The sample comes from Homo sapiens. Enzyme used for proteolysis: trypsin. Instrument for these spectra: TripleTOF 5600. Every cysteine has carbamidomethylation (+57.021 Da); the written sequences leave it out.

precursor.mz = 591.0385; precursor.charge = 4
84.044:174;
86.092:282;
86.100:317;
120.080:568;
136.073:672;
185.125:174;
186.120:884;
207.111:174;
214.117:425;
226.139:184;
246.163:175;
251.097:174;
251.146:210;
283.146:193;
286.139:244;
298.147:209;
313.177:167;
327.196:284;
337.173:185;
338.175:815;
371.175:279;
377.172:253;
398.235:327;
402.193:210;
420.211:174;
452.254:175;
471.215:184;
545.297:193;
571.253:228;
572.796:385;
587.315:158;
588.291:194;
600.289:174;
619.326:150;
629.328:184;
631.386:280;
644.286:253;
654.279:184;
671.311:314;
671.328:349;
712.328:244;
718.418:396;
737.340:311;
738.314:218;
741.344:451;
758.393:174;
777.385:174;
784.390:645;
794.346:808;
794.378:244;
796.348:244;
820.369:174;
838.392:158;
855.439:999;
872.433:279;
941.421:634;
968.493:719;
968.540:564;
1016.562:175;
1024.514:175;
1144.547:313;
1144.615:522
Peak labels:
794.346: y8
136.073: imm Y
941.421: y9
120.080: imm F
1144.615: b11
718.418: b7
572.796: b11++
737.340: y7
631.386: b6
402.193: y4-H2O
471.215: y9++
84.044: imm E-H2O
420.211: y4
600.289: y11-H2O++
Proposed sequence: GPLLHISPAEELYFGSTESGEK
Conf.: very likely
Matched intensity: 28%
From protein: Motile sperm domain-containing protein 2 (MOSPD2, Q8NHP6)
Organism: Homo sapiens
Precursor neutral mass: 2360.125 Da
Order not fixed by the main ion series: G1-I6, P8-E11, L12-Y13, S16-E18, S19-K22